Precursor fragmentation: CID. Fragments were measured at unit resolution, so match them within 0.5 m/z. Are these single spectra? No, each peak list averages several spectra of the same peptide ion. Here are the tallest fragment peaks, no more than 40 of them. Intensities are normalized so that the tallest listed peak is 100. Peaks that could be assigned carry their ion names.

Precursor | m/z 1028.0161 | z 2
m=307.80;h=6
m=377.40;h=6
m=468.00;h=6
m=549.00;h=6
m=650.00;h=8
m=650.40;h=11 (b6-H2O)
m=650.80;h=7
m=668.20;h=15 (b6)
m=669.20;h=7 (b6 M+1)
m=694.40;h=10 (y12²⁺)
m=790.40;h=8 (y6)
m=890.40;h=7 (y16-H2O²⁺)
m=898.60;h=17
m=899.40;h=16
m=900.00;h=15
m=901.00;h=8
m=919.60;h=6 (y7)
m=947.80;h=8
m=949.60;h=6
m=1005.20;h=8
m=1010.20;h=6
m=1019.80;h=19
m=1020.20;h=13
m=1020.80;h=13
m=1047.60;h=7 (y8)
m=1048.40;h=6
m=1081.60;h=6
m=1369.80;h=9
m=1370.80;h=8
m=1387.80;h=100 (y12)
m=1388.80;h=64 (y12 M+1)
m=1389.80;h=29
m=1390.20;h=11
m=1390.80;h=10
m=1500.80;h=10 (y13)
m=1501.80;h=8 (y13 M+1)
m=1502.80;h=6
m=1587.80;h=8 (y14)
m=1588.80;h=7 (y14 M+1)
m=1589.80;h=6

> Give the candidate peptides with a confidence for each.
{"C[Carbamidomethyl]PPLSLPGSVQELQELC[Carbamidomethyl]K": "99%"}

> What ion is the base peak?
That's y12 at m/z 1387.80, in other words the last 12 residues (PGSVQELQELCK), charge 1+.

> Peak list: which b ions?
b6.